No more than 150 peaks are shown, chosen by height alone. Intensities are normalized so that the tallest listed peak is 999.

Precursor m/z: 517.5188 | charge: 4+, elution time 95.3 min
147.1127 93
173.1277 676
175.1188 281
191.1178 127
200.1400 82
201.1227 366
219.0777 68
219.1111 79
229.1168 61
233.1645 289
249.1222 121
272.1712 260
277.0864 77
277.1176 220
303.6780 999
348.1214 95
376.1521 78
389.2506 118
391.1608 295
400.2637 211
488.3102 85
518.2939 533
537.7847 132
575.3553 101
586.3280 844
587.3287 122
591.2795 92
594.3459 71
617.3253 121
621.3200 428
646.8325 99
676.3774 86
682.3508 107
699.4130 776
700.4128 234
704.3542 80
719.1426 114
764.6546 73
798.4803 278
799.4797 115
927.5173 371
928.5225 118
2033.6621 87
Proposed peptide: TVFENIAFAM(ox)EVIGEKPR
Posterior probability: 99%
Chemical formula: C93H147N23O28S
Explained intensity: 66%
Bonds covered: 12 of 17
From protein: Cell division ATP-binding protein FtsE (ftsE, A0AAX1K3Y1)
Observed mass: 2066.046 Da
Residues the ladder does not order: T1-V2, F3-N5, F8-A9, G14-E15
Fragment assignments:
| m/z | ion |
|---|---|
| 175.1188 | y1 |
| 272.1712 | y2 |
| 400.2637 | y3 |
| 586.3280 | y5 |
| 699.4130 | y6 |
| 798.4803 | y7 |
| 927.5173 | y8 |
| 537.7847 | y9 2+ |
| 646.8325 | y11 2+ |
| 682.3508 | y12 2+ |
| 201.1227 | b2 |
| 591.2795 | b5 |
| 704.3542 | b6 |
| 173.1277 | a2 |
| 191.1178 | int AF-CO |
| 219.0777 | int AM(ox) |
| 219.1111 | int AF |
| 229.1168 | int EV |
| 249.1222 | int FE-CO |
| 277.0864 | int M(ox)E |
| 277.1176 | int FE |
| 348.1214 | int AM(ox)E |
| 376.1521 | int M(ox)EV |
| 391.1608 | int FEN |
| 587.3287 | y5 isotope |
| 700.4128 | y6 isotope |
| 799.4797 | y7 isotope |
| 928.5225 | y8 isotope |

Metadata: Organism of origin: Streptococcus mutans serotype C. Sample details: material: cytoplasmic membrane; medium: Terleckyj defined medium; genotype: wild type. The sample was digested using trypsin. The data come from Q Exactive HF.